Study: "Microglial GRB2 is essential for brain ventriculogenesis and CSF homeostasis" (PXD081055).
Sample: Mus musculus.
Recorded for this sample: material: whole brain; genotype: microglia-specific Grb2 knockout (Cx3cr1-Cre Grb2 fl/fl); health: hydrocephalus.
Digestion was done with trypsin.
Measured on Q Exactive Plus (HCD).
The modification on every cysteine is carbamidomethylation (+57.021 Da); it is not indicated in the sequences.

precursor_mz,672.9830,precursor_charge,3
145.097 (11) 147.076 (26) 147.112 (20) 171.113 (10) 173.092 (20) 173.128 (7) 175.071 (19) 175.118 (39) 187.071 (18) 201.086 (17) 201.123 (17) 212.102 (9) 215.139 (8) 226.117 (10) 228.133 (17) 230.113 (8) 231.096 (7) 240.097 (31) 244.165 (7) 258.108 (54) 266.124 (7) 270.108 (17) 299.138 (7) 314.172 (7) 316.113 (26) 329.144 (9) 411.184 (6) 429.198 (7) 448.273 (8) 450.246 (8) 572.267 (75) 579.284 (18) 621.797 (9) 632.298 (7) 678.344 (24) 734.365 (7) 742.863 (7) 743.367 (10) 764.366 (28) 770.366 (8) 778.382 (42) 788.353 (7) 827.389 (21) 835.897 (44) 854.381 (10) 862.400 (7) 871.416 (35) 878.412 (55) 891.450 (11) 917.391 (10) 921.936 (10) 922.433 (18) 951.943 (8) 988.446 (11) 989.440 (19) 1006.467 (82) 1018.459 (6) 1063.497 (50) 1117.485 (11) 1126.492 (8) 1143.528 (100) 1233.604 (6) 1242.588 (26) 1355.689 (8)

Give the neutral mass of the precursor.
The expression (m/z − 1.00728) × 3 evaluates to 2015.927 Da.

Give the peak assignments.
145.097 internal-TA-CO; 147.076 a2; 173.092 internal-TA; 175.071 b2; 175.118 y1; 187.071 internal-AD; 201.086 internal-AE; 258.108 b3-H2O; 266.124 internal-HQ; 314.172 internal-AEL; 316.113 internal-DAE; 329.144 b4-H2O; 429.198 internal-DAEL; 450.246 y3; 572.267 y9++; 579.284 y4; 621.797 y10++; 678.344 y11++; 742.863 y12++; 743.367 y12++ 13C; 764.366 y6; 778.382 y13++; 827.389 y14-NH3++; 835.897 y14++; 862.400 y15-H2O++; 871.416 y15++; 878.412 y7; 921.936 y16++; 922.433 y16++ 13C; 988.446 y8-H2O; 989.440 y8-NH3; 1006.467 y8; 1126.492 y9-NH3; 1143.528 y9; 1242.588 y10; 1355.689 y11

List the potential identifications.
SSTADAELVHQNGQEFQR [99%]
Probably co-isolated: LGLGDSNNQSTLK [z=2] - 147.112 y1; 171.113 b2; 448.273 y4; 891.450 y8; 1063.497 y10; 1233.604 y12